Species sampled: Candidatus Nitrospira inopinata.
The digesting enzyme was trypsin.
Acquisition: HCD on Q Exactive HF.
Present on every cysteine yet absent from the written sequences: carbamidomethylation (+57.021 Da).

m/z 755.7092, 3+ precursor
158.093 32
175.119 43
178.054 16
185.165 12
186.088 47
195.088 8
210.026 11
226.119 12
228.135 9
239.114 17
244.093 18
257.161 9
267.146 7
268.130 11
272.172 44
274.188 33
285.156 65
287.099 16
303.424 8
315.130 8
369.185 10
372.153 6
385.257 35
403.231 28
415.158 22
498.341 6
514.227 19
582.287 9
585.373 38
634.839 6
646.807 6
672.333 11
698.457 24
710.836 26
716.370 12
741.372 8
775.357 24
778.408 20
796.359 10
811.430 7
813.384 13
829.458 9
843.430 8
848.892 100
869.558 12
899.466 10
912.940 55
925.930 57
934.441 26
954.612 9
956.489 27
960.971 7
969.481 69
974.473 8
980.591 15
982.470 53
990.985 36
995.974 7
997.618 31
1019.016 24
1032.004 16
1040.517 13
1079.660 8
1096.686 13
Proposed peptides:
1) NAVIK[+43.0058]FEQEFMGRGPDEVR | fairly confident
Mods: carbamylation on K5
Elemental formula: C98H153N29O31S
Calculated monoisotopic mass: 2264.1008 Da
Error: +2.2 ppm
Intensity explained: 49%
Backbone bonds with an ion: 12 of 18
Protein: Na+-translocating membrane potential-generating system MpsC domain-containing protein (NITINOP_0836, A0A0S4KMZ9)
Residues: 7-25
Organism: Candidatus Nitrospira
Measured neutral mass: 2264.106 Da
Order not fixed by the main ion series: N1-A2, F10-R13, G14-D16
Fragment assignments: 158.093 a2; 175.119 y1; 186.088 b2; 257.161 a3; 267.146 b3-H2O; 268.130 b3-NH3; 274.188 y2; 285.156 b3; 403.231 y3; 582.287 y10++; 646.807 y11++; 672.333 y6; 710.836 y12++; 775.357 y13++; 848.892 y14++; 925.930 y15-NH3++; 934.441 y15++; 956.489 b8-NH3; 982.470 y16-NH3++; 990.985 y16++; 1032.004 y17-NH3++; 1040.517 y17++